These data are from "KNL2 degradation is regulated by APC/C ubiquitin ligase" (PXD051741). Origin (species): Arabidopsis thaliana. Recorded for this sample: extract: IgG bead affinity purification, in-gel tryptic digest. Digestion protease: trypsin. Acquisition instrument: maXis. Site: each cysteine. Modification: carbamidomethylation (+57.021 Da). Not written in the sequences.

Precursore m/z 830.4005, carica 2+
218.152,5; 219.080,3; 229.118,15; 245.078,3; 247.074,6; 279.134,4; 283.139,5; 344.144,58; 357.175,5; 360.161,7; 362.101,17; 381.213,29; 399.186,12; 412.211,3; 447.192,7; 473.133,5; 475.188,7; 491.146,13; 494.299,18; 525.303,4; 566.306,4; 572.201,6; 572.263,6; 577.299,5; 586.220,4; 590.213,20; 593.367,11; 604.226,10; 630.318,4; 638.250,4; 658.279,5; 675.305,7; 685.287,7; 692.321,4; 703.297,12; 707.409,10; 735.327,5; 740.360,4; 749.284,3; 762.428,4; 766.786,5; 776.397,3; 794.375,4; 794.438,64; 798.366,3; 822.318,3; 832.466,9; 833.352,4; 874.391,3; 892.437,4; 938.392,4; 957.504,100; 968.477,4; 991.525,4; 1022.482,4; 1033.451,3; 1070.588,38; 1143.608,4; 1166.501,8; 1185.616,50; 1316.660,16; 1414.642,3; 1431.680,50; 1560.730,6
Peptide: VEDMDLYSNVLYAK - high
Mass error: +0.2 ppm; Explained intensity: 79%
Annotated peaks: 218.15: y2, 219.08: int(DM-28), 229.12: b2, 245.08: int(ED), 247.07: int(DM), 344.14: b3, 360.16: int(MDL), 362.10: int(DMD), 381.21: y3, 447.19: a4, 475.19: b4, 491.15: int(EDMD), 494.30: y4, 572.20: b5-18, 590.21: b5, 593.37: y5, 675.31: a6, 685.29: b6-18, 703.30: b6, 707.41: y6, 794.44: y7, 957.50: y8, 1070.59: y9, 1166.50: b10, 1185.62: y10, 1316.66: y11, 1414.64: y12-17, 1431.68: y12, 1560.73: y13